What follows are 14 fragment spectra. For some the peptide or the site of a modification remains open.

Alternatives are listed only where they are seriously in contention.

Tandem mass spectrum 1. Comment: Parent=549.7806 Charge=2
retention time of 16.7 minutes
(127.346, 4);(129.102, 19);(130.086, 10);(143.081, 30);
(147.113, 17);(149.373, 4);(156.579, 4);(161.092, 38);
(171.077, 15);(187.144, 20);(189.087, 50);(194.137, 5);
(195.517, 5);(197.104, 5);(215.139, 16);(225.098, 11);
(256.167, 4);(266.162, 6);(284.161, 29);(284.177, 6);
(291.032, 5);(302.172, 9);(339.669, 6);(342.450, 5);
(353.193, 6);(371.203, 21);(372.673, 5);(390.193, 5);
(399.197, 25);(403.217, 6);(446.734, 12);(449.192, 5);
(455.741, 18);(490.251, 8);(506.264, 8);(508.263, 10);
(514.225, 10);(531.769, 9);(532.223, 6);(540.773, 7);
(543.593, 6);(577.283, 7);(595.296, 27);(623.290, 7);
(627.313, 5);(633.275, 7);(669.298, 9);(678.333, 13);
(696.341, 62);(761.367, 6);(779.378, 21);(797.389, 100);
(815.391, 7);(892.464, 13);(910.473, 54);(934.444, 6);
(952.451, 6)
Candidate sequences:
1) STLTTSHSHK (prob. 0.99)
Chemical formula: C45H75N15O17
Backbone bonds with an ion: 9 of 9
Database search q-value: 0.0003
Taxon: Trichoplusia ni
Measured neutral mass: 1097.547 Da
Order not fixed by the main ion series: none
Annotated peaks: {"129.102": "y1-H2O", "130.086": "y1-NH3", "147.113": "y1", "161.092": "a2", "171.077": "b2-H2O", "187.144": "int. TL-CO", "189.087": "b2", "197.104": "int. SH-CO", "215.139": "int. TL", "225.098": "int. SH", "266.162": "y2-H2O", "284.161": "b3-H2O", "302.172": "b3", "339.669": "y6-H2O^2", "353.193": "y3-H2O", "371.203": "y3", "390.193": "y7-H2O^2", "399.197": "y7^2", "403.217": "b4", "446.734": "y8-H2O^2", "449.192": "int. SHSH", "455.741": "y8^2", "490.251": "y4-H2O", "506.264": "y9^2", "508.263": "y4", "540.773": "precursor-H2O^2", "577.283": "y5-H2O", "595.296": "y5", "678.333": "y6-H2O", "696.341": "y6", "779.378": "y7-H2O", "797.389": "y7", "815.391": "b8", "892.464": "y8-H2O", "910.473": "y8", "934.444": "b9-H2O", "952.451": "b9"}

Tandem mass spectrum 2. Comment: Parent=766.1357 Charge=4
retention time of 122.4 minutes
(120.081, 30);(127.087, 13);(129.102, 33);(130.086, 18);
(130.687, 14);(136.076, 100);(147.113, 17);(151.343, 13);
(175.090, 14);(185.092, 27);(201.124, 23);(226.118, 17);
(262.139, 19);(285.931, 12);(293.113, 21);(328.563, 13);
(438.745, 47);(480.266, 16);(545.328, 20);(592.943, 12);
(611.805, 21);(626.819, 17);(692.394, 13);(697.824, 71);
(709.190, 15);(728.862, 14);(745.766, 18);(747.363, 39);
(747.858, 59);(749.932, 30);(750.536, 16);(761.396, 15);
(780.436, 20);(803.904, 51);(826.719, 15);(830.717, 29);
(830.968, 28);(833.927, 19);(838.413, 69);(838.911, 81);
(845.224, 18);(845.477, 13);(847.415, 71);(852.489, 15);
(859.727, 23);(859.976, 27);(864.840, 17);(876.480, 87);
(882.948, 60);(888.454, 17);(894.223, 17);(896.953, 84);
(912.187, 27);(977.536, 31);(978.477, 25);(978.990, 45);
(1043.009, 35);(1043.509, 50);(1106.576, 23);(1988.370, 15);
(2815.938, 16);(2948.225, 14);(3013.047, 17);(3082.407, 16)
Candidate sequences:
1) DDRYFARLGQD[Carbamidomethyl]VLSVYETPSFGLLDK (prob. 0.60)
2) [Carbamidomethyl]-DDRYFARLGQDVLSVYETPSFGLLDK (prob. 0.05)
Measured neutral mass: 3060.514 Da
Annotated peaks (best match): {"120.081": "F immonium", "129.102": "y1-H2O", "130.086": "y1-NH3", "136.076": "Y immonium", "147.113": "y1", "185.092": "int. PS", "201.124": "int. LS", "262.139": "y2", "293.113": "int. YE", "438.745": "y8^2", "480.266": "y9-H2O^2", "545.328": "y5", "611.805": "b10^2", "626.819": "y11-NH3^2", "692.394": "y6", "697.824": "b11^2", "747.363": "b12^2", "747.858": "b12^2 iso1", "803.904": "b13^2", "838.413": "b14-H2O^2", "838.911": "b14-NH3^2", "847.415": "b14^2", "876.480": "y8", "888.454": "b15-NH3^2", "896.953": "b15^2", "977.536": "y9", "978.477": "b16^2", "1043.009": "b17^2", "1043.509": "b17^2 iso1", "1106.576": "y10"}

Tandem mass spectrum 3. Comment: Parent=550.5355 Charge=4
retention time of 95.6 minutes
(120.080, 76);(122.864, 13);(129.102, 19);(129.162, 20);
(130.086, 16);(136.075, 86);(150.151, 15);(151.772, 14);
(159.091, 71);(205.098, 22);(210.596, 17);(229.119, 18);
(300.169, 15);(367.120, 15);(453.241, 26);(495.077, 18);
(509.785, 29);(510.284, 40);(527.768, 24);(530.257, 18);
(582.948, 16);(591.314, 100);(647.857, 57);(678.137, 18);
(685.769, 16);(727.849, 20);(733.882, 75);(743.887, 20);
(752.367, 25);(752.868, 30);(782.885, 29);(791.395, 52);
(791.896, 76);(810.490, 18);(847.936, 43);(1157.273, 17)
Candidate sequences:
1) FGLWLDGDLYLGRTQRC[Carbamidomethyl]K via the M+1 peak (prob. 0.90)
Chemical formula: C99H152N28O27S
Backbone bonds with an ion: 7 of 17
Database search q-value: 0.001
Measured neutral mass: 2198.113 Da (M+1 peak)
Order not fixed by the main ion series: F1-G2, L3-W4, G7-D8, L9-Y10, G12-K18
Annotated peaks: {"120.080": "F immonium", "129.102": "y1-H2O", "130.086": "y1-NH3", "136.075": "Y immonium", "159.091": "W immonium", "205.098": "b2", "229.119": "int. LD", "300.169": "b3-H2O", "453.241": "y7^2", "509.785": "y8^2", "510.284": "y8^2 iso1", "647.857": "y10^2", "733.882": "y12^2", "782.885": "y13-NH3^2", "791.395": "y13^2", "791.896": "y13^2 iso1", "847.936": "y14^2"}

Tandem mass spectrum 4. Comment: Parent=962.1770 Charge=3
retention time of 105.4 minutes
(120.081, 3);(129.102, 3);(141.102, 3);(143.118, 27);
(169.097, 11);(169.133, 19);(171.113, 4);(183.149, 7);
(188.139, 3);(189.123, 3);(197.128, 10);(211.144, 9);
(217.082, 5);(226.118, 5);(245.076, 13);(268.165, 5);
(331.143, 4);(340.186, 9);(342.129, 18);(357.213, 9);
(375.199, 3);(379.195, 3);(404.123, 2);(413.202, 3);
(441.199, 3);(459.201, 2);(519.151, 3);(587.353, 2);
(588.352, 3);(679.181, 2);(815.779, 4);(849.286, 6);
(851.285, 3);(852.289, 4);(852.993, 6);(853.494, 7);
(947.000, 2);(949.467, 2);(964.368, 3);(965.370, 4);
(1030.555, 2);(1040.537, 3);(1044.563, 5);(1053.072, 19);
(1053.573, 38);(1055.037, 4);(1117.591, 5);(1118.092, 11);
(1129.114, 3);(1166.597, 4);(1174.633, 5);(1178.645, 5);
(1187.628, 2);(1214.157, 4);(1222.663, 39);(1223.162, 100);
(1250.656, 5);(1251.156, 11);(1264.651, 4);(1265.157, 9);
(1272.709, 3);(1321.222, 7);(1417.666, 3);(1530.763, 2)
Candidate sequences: unknown
Measured neutral mass: 2883.509 Da

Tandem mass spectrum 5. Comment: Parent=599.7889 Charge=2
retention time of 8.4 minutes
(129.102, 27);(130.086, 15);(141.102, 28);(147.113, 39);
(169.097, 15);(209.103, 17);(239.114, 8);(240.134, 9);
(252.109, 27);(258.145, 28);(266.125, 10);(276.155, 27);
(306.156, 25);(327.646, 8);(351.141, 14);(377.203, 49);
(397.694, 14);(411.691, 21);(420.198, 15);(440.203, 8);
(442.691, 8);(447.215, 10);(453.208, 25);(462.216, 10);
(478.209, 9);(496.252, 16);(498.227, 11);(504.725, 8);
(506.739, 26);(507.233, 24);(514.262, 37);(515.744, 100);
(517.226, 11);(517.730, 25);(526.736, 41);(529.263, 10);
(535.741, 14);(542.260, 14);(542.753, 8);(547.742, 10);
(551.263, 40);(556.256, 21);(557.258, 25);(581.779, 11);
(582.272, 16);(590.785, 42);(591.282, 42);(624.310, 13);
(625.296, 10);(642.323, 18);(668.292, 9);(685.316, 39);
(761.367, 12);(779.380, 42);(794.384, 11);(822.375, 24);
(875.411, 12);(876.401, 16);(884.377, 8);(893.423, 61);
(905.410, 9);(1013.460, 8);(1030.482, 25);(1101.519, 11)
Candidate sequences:
1) PAHNHQHTEK (prob. 0.99)
Chemical formula: C50H75N19O16
Backbone bonds with an ion: 9 of 9
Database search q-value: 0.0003
Taxon: Trichoplusia ni
Measured neutral mass: 1197.563 Da
Order not fixed by the main ion series: none
Annotated peaks: {"129.102": "y1-H2O", "130.086": "y1-NH3", "141.102": "a2", "147.113": "y1", "169.097": "b2", "209.103": "int. AH", "239.114": "int. HT", "252.109": "int. HN", "258.145": "y2-H2O", "266.125": "int. HQ", "276.155": "y2", "306.156": "b3", "377.203": "y3", "411.691": "b7^2", "420.198": "b4", "447.215": "y7^2", "453.208": "b8-H2O^2", "462.216": "b8^2", "496.252": "y4-H2O", "506.739": "y8-H2O^2", "507.233": "y8-NH3^2", "514.262": "y4", "515.744": "y8^2", "517.226": "int. HNHQ", "517.730": "b9-H2O^2", "526.736": "b9^2", "529.263": "a5", "542.260": "y9-H2O^2", "542.753": "y9-NH3^2", "551.263": "y9^2", "557.258": "b5", "590.785": "precursor-H2O^2", "591.282": "precursor-NH3^2", "624.310": "y5-H2O", "625.296": "y5-NH3", "642.323": "y5", "668.292": "b6-NH3", "685.316": "b6", "761.367": "y6-H2O", "779.380": "y6", "794.384": "a7", "822.375": "b7", "875.411": "y7-H2O", "876.401": "y7-NH3", "893.423": "y7", "905.410": "b8-H2O", "1013.460": "y8-NH3", "1030.482": "y8", "1101.519": "y9"}

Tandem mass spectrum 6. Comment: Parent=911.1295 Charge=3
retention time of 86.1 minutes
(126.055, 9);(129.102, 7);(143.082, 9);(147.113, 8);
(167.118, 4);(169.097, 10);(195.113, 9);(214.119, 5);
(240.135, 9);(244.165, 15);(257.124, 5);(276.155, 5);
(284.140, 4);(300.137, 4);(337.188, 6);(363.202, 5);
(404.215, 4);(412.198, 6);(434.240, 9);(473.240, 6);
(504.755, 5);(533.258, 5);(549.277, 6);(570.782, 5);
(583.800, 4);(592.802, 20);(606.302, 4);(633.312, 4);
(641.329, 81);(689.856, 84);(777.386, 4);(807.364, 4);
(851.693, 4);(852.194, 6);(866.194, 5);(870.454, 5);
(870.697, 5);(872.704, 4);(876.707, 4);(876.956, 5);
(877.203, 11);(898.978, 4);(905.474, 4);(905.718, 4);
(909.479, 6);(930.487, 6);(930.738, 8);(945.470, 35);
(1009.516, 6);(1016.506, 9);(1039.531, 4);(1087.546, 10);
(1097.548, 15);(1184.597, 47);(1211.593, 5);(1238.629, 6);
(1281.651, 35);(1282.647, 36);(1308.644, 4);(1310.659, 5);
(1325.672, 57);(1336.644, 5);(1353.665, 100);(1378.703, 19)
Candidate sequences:
1) [Carbamyl]-VNPWQVRGGSTGAPPPAAPAMIEQEK (prob. 0.80)
Measured neutral mass: 2730.367 Da
Annotated peaks: {"129.102": "y1-H2O", "143.082": "b1", "147.113": "y1", "167.118": "int. PP-CO", "169.097": "int. AP", "195.113": "int. PP", "240.135": "int. PAA", "257.124": "b2", "276.155": "y2", "284.140": "int. PW", "300.137": "int. PAM", "337.188": "int. PPAA", "363.202": "int. APPP", "404.215": "y3", "412.198": "int. PWQ", "434.240": "int. PPPAA", "473.240": "y8^2", "533.258": "y4", "583.800": "y11-H2O^2", "592.802": "y11^2", "641.329": "y12^2", "689.856": "y13^2", "777.386": "y6", "905.474": "b7-H2O", "945.470": "y8", "1016.506": "y9", "1087.546": "y10", "1184.597": "y11", "1281.651": "y12", "1282.647": "y12 iso1", "1325.672": "a13", "1336.644": "b13-NH3", "1353.665": "b13", "1378.703": "y13"}

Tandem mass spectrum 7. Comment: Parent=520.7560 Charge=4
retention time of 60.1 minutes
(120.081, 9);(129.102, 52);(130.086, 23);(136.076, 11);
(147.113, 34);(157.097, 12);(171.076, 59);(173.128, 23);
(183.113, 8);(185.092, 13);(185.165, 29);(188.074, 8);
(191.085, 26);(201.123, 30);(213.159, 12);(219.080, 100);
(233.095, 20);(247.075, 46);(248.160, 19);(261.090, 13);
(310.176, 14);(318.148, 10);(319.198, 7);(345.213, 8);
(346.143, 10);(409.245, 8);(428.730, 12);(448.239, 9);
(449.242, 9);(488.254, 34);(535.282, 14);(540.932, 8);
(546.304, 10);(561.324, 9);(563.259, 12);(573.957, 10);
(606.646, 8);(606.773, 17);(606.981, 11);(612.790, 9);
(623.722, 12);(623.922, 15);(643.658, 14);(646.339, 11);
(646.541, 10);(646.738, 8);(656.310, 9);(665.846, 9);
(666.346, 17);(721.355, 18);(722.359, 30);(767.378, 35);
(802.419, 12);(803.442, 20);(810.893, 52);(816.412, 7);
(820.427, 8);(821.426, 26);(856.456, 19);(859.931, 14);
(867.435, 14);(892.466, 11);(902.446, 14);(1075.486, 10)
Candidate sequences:
1) DMVLSPRSC[Carbamidomethyl]TEGSLHVYK via the M+1 peak (prob. 0.99)
Chemical formula: C88H143N25O29S2
Backbone bonds with an ion: 9 of 17
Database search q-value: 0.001
Taxon: Trichoplusia ni
Measured neutral mass: 2078.995 Da (M+1 peak)
Order not fixed by the main ion series: D1-M2, P6-E11, G12-L14
Annotated peaks: {"129.102": "y1-H2O", "130.086": "y1-NH3", "136.076": "Y immonium", "147.113": "y1", "219.080": "a2", "247.075": "b2", "310.176": "y2", "318.148": "a3", "346.143": "b3", "409.245": "y3", "540.932": "y14^3", "546.304": "y4", "767.378": "y13^2", "803.442": "y7", "810.893": "y14^2", "867.435": "y15^2"}

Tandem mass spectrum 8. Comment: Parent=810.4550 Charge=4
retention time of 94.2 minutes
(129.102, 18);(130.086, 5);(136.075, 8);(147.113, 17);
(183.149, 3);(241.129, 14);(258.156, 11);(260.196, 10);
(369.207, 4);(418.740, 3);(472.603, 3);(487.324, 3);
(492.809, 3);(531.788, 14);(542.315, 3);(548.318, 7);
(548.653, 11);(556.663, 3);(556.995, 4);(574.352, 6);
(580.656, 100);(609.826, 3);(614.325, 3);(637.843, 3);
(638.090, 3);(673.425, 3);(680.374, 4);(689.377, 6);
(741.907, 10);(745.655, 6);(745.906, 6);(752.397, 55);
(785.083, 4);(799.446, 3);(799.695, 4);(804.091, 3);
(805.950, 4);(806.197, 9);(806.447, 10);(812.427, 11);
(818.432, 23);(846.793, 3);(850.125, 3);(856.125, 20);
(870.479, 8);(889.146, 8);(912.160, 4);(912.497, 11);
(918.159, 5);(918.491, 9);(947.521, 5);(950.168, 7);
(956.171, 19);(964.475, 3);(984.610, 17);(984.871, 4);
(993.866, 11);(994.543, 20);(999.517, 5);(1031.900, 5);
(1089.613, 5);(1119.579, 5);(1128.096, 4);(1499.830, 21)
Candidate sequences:
1) TRPPERVPEPVRPIN[Deamidated]GIETDPTLVSNLLK (prob. 0.85)
Chemical formula: C143H240N40O45
Backbone bonds with an ion: 15 of 28
Taxon: Trichoplusia ni
Measured neutral mass: 3237.791 Da
Order not fixed by the main ion series: T1-R2, P3-R6, P8-E9, P10-I14, G16-E18, T19-D20, P21-T22
Annotated peaks: {"129.102": "y1-H2O", "130.086": "y1-NH3", "147.113": "y1", "241.129": "b2-NH3", "258.156": "b2", "260.196": "y2", "369.207": "b6^2", "418.740": "b7^2", "487.324": "y4", "492.809": "y9^2", "531.788": "b9^2", "542.315": "b14^3", "574.352": "y5", "580.656": "b15^3", "673.425": "y6", "680.374": "b18^3", "741.907": "y14-NH3^2", "752.397": "b20^3", "805.950": "precursor-H2O^4", "806.197": "precursor-NH3^4", "806.447": "precursor-NH3^4 iso1", "818.432": "b22^3", "856.125": "b23^3", "870.479": "b15^2", "889.146": "b24^3", "918.159": "b25^3", "918.491": "b25^3 iso1", "956.171": "b26^3", "984.610": "y9", "993.866": "b27^3", "994.543": "y27^3", "1119.579": "b20-NH3^2", "1128.096": "b20^2", "1499.830": "y14"}

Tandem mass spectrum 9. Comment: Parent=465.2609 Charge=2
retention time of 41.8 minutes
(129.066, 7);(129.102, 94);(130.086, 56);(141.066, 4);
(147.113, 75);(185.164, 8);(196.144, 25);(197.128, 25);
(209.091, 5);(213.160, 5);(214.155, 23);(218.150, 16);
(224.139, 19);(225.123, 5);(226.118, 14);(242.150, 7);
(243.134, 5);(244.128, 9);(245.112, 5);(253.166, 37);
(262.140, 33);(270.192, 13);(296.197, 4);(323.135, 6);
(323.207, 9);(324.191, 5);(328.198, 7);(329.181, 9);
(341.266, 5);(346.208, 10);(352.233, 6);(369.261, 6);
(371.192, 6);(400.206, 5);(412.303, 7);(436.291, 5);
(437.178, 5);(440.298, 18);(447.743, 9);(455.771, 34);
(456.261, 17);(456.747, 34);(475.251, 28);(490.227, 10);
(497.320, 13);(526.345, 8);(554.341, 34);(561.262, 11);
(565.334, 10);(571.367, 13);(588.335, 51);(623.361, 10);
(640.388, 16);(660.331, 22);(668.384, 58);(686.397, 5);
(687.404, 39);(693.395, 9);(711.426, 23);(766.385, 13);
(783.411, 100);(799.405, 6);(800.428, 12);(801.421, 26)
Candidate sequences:
1) LRVAGGNDK (prob. 0.99)
Chemical formula: C38H68N14O13
Backbone bonds with an ion: 7 of 8
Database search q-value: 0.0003
Taxon: Trichoplusia ni
Measured neutral mass: 928.507 Da
Order not fixed by the main ion series: L1-R2
Annotated peaks: {"129.066": "int. AG", "129.102": "y1-H2O", "130.086": "y1-NH3", "147.113": "y1", "244.128": "y2-H2O", "245.112": "y2-NH3", "253.166": "b2-NH3", "262.140": "y2", "270.192": "b2", "341.266": "a3", "352.233": "b3-NH3", "369.261": "b3", "400.206": "y8-NH3^2", "412.303": "a4", "440.298": "b4", "456.261": "precursor-H2O^2", "456.747": "precursor-NH3^2", "490.227": "y5", "497.320": "b5", "526.345": "a6", "554.341": "b6", "561.262": "y6", "640.388": "a7", "660.331": "y7", "668.384": "b7", "766.385": "b8-NH3", "783.411": "b8", "799.405": "y8-NH3"}

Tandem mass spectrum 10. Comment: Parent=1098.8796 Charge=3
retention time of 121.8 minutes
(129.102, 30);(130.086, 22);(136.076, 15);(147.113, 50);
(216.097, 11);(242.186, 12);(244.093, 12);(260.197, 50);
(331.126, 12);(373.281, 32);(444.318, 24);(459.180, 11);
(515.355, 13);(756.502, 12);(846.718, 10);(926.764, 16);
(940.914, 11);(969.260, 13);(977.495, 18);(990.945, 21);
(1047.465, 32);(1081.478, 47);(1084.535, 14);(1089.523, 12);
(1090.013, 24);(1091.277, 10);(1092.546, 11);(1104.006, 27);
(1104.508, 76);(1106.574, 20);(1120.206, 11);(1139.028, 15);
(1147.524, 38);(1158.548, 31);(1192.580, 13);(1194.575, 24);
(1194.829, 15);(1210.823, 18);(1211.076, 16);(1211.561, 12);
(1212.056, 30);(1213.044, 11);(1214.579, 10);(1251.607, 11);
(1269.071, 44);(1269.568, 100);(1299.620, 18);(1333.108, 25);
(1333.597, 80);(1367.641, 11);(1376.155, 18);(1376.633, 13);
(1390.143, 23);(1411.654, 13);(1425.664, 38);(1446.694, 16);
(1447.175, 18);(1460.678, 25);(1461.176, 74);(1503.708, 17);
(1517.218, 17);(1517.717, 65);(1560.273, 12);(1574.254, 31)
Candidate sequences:
1) YAELRAMMDYMYRGEVNISQDQLAALLK via the M+2 peak (prob. 0.90)
Chemical formula: C144H230N38O44S3
Backbone bonds with an ion: 13 of 27
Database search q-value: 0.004
Taxon: Trichoplusia ni
Measured neutral mass: 3293.617 Da (M+2 peak)
Order not fixed by the main ion series: Y1-D9, Y10-E15, V16-N17
Annotated peaks: {"129.102": "y1-H2O", "130.086": "y1-NH3", "136.076": "Y immonium", "147.113": "y1", "242.186": "y2-H2O", "260.197": "y2", "331.126": "int. SQD", "373.281": "y3", "444.318": "y4", "459.180": "int. SQDQ", "515.355": "y5", "756.502": "y7", "940.914": "b15^2", "1047.465": "b17^2", "1081.478": "b9", "1092.546": "precursor-NH3^3", "1104.006": "b18^2", "1104.508": "b18^2 iso1", "1106.574": "y19^2", "1147.524": "b19^2", "1211.561": "b20^2", "1212.056": "b20^2 iso1", "1269.071": "b21^2", "1269.568": "b21^2 iso1", "1333.108": "b22^2", "1460.678": "b25^2", "1461.176": "b25^2 iso1", "1517.218": "b26^2", "1517.717": "b26^2 iso1"}

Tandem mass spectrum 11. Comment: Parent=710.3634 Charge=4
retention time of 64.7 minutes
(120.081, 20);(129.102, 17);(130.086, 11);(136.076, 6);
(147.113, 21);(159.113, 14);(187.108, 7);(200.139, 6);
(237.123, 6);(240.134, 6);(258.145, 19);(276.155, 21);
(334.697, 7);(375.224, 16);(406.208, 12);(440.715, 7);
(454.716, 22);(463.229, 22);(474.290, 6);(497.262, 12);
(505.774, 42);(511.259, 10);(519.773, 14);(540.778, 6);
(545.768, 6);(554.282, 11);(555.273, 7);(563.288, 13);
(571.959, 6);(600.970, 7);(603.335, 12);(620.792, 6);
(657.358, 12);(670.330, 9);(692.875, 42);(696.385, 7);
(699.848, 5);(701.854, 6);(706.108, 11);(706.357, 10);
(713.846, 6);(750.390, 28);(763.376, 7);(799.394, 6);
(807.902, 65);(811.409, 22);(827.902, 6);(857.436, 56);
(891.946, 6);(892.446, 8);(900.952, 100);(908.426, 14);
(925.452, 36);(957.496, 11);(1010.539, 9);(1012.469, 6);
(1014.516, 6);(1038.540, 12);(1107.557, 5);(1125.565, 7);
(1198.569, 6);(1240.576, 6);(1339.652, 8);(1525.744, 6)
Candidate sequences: not identified
Measured neutral mass: 2837.424 Da

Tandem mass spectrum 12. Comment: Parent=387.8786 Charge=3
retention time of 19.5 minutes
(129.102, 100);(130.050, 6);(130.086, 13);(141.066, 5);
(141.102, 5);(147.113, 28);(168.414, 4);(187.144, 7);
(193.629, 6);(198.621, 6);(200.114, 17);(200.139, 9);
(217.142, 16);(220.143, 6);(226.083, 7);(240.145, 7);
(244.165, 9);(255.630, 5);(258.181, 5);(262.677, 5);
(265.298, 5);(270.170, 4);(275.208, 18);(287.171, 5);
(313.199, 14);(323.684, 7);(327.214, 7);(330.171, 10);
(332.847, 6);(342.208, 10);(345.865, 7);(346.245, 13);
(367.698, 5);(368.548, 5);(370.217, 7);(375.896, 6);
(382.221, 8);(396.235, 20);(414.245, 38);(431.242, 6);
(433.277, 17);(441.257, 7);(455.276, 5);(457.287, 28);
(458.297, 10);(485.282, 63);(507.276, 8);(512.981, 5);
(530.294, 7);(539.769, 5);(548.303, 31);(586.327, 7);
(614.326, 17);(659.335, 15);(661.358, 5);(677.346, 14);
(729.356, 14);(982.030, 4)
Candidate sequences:
1) [Carbamyl]-RLTAEDSAKK (prob. 0.90)
Chemical formula: C47H84N16O18
Backbone bonds with an ion: 9 of 9
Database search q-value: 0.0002
Taxon: Trichoplusia ni
Measured neutral mass: 1160.614 Da
Order not fixed by the main ion series: none
Annotated peaks: {"129.102": "y1-H2O", "130.086": "y1-NH3", "147.113": "y1", "198.621": "b3-H2O^2", "200.114": "b1", "200.139": "int. AK", "217.142": "y4^2", "258.181": "y2-NH3", "275.208": "y2", "287.171": "int. SAK", "313.199": "b2", "330.171": "y6-H2O^2", "346.245": "y3", "396.235": "b3-H2O", "414.245": "b3", "433.277": "y4", "457.287": "a4", "485.282": "b4", "530.294": "y5-H2O", "548.303": "y5", "586.327": "a5", "614.326": "b5", "659.335": "y6-H2O", "677.346": "y6", "729.356": "b6"}

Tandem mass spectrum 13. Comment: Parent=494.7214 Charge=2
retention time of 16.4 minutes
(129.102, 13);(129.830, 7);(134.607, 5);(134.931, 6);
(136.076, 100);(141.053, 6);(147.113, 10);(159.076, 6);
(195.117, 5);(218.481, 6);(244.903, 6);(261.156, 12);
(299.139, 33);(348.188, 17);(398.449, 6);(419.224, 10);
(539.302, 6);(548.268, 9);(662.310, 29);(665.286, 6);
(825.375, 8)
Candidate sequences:
1) YYNEASGGK (prob. 0.99)
Chemical formula: C43H61N11O16
Backbone bonds with an ion: 7 of 8
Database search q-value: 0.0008
Measured neutral mass: 987.428 Da
Order not fixed by the main ion series: none
Annotated peaks: {"129.102": "y1-H2O", "136.076": "Y immonium", "147.113": "y1", "159.076": "int. AS", "261.156": "y3", "299.139": "a2", "348.188": "y4", "419.224": "y5", "548.268": "y6", "662.310": "y7", "825.375": "y8"}

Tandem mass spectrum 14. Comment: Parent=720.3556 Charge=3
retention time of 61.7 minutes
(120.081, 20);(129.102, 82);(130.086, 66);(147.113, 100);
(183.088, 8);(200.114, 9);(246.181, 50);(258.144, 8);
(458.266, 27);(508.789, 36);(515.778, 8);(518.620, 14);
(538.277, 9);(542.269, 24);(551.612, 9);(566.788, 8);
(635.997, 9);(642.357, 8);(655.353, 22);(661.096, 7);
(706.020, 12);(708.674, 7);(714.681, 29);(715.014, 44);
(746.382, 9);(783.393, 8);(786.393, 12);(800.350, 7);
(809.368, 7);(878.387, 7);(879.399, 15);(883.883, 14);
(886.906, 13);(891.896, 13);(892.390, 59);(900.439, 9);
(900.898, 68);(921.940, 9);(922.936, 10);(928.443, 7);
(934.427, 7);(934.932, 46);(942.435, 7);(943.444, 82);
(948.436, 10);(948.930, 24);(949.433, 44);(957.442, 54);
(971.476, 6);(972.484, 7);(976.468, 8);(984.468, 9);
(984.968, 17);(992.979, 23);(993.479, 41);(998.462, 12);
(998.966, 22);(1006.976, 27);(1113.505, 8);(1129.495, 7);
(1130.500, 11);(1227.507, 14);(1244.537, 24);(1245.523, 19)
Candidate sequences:
1) [Carbamyl]-RVNELMNNDDERSPSIVK (prob. 0.70)
Measured neutral mass: 2158.045 Da
Annotated peaks: {"129.102": "y1-H2O", "130.086": "y1-NH3", "147.113": "y1", "200.114": "b1", "246.181": "y2", "458.266": "y8^2", "515.778": "y9^2", "542.269": "b4", "655.353": "b5", "714.681": "precursor-NH3^3", "715.014": "precursor-NH3^3 iso1", "786.393": "b6", "800.350": "b13-NH3^2", "891.896": "b15-H2O^2", "892.390": "b15-NH3^2", "900.439": "b7", "900.898": "b15^2", "921.940": "y16-H2O^2", "948.436": "b16-H2O^2", "948.930": "b16-NH3^2", "949.433": "b16-NH3^2 iso1", "957.442": "b16^2", "971.476": "y17-H2O^2", "998.462": "b17-NH3^2", "998.966": "b17-NH3^2 iso1", "1006.976": "b17^2", "1129.495": "b9", "1227.507": "b10-NH3", "1244.537": "b10"}

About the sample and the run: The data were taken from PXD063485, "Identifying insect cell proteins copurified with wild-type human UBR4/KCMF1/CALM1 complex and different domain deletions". Sample source (organism): Trichoplusia ni. Sample conditions: strain: High Five cells; material: purified recombinant human UBR4/KCMF1/CALM1 complex with copurified insect proteins; extract: HisTrap affinity and size-exclusion purification. Digestion of the proteins employed trypsin. The instrument in this experiment was Orbitrap Exploris 480; ions were fragmented by HCD.